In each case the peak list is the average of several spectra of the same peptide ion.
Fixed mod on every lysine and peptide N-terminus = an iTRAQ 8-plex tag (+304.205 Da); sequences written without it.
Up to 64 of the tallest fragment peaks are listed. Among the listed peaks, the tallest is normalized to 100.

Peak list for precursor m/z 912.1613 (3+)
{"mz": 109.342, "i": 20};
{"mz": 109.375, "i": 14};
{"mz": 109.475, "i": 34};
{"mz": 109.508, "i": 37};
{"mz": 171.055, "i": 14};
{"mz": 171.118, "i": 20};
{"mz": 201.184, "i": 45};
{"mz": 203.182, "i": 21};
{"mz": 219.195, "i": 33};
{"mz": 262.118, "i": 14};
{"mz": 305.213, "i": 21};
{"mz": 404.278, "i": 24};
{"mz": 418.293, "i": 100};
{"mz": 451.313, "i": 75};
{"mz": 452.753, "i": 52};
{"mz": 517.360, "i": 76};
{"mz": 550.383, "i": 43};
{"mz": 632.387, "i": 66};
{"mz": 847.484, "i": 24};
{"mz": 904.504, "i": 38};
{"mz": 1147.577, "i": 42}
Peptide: LVDTNGAGDAFVGGFMSQLVK [90%]
Modified residues: only the fixed ones; Chemical formula: C108[13C]14H196N30[15N]2O36S; Calculated mass: 2733.4621 Da; Intensity explained: 61%; Cleavages seen: 8 of 20
Identified fragments: 262.118: internal GGF, 305.213: tag ion, 418.293: b1, 451.313: y1, 517.360: b2, 550.383: y2, 632.387: b3, 847.484: b5, 904.504: b6, 1147.577: b9

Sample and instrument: The sample comes from Arabidopsis thaliana. The technique used to fragment the peptides was HCD.